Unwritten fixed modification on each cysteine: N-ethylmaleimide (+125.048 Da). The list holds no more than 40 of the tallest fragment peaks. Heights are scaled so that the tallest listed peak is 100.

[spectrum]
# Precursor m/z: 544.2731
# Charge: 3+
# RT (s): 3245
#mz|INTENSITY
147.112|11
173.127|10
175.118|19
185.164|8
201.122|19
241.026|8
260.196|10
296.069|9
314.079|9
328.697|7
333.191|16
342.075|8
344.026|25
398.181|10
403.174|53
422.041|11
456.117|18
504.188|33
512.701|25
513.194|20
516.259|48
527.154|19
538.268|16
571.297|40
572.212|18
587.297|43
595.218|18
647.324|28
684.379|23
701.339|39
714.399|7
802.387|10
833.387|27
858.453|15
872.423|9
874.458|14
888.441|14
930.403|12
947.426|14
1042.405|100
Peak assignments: [(571.297, "b(4)"), (647.324, "y(5)"), (833.387, "y(7)"), (684.379, "b(5)"), (538.268, "precursor-H2O+++"), (947.426, "y(8)"), (930.403, "y(8)-NH3"), (147.112, "y(1)"), (260.196, "y(2)")]
Leading candidate: DRLWLNGEEEEIK (99%)
Modifications: none
Theoretical neutral mass: 1629.7999 Da
Precursor mass error: -1.5 ppm

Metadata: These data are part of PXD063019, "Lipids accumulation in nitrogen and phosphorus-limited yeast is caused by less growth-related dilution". Organisms in this study: Yarrowia lipolytica and Rhodotorula toruloides. The sample: strain: IFO0880; material: cells; method: label-free data-dependent acquisition, Orbitrap Fusion Lumos. Enzymatic digestion was performed using trypsin. The method of fragmentation was HCD.